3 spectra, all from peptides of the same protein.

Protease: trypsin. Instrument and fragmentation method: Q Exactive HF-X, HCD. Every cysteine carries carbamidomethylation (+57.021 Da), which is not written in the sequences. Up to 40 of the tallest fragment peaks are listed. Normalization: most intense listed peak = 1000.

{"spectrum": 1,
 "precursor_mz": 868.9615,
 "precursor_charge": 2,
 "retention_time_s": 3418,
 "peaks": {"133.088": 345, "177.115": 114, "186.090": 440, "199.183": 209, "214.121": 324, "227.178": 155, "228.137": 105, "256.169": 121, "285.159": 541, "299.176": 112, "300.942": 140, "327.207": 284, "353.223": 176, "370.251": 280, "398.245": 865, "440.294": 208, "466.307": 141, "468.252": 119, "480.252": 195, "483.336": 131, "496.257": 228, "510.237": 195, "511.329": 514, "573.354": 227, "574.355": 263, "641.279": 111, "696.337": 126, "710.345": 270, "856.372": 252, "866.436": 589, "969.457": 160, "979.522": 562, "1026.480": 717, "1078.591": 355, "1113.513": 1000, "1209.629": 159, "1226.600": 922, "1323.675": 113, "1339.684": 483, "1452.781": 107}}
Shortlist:
  AAAALILSGLCAEGYTR - strong, 90%
Labelled peaks:
ion	m/z
int. LI-CO	199.183
b3+	214.121
int. LI	227.178
int. AAL	256.169
b4+	285.159
int. AAAL	327.207
a5+	370.251
b5+	398.245
a6+	483.336
y4+	496.257
b6+	511.329
y6+	696.337
y7+	856.372
y8+	969.457
y9+	1026.480
y10+	1113.513
y11+	1226.600
y12+	1339.684
y13+	1452.781
Probably co-isolated: ANLNNMVIGVTEGFEK (2+), giving b2+ 186.090, b3+ 299.176, y4+ 480.252, y6+ 710.345, y8+ 866.436, y9+ 979.522, y10+ 1078.591, y11+ 1209.629, y12+ 1323.675

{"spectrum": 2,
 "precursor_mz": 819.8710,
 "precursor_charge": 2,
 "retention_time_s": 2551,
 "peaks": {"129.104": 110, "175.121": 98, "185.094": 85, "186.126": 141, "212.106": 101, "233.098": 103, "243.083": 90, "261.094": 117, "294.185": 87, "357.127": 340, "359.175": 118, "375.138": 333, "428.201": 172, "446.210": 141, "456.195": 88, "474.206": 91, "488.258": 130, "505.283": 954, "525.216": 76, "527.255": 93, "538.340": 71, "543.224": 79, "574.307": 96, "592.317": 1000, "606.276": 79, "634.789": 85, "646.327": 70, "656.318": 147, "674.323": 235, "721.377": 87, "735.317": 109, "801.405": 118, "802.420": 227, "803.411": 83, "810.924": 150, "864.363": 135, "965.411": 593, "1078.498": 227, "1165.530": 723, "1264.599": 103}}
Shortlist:
  EMNVSITEEENGMR - very strong, 99%
Labelled peaks:
ion	m/z
y1+	175.121
a2+	233.098
b2-H2O+	243.083
b2+	261.094
b3-H2O+	357.127
b3+	375.138
a4+	446.210
b4-H2O+	456.195
b4+	474.206
b5-H2O+	543.224
y5+	606.276
a6+	646.327
b6-H2O+	656.318
b6+	674.323
y6+	735.317
y7+	864.363
y8+	965.411
y9+	1078.498
y10+	1165.530
y11+	1264.599

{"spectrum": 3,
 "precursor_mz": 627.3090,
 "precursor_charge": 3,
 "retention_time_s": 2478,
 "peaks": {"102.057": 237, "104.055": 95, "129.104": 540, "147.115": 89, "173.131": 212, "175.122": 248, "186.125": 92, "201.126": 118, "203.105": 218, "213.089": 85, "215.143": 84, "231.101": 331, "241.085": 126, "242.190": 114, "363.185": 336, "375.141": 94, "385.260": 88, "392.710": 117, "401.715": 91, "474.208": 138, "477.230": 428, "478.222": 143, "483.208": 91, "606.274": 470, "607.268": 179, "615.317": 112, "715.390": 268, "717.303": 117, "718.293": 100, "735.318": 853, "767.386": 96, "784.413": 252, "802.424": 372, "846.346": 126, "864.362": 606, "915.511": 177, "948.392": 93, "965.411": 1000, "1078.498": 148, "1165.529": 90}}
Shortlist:
  LKEMNVSITEEENGMR - very strong, 99%
Labelled peaks:
ion	m/z
immonium E	102.057
immonium M	104.055
int. SI-CO	173.131
y1+	175.122
int. SI	201.126
int. TE-CO	203.105
int. TE-H2O	213.089
int. IT	215.143
int. TE	231.101
b2+	242.190
y3+	363.185
int. EMN	375.141
b7-H2O++	392.710
b7++	401.715
y8-H2O++	474.208
y4+	477.230
y8++	483.208
y5+	606.274
b6+	715.390
y6-H2O+	717.303
y6-NH3+	718.293
y6+	735.318
b7-H2O+	784.413
b7+	802.424
y7-H2O+	846.346
y7+	864.362
b8+	915.511
y8-NH3+	948.392
y8+	965.411
y9+	1078.498
y10+	1165.529

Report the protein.
UDP-N-acetylglucosamine 1-carboxyvinyltransferase (murA, A0AAW9JLJ6, Carnobacterium maltaromaticum).

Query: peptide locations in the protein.
LKEMNVSITEEENGMR (269-284), EMNVSITEEENGMR (271-284), AAAALILSGLCAEGYTR (374-390).

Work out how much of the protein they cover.
33 of 435 amino acid residues (8%).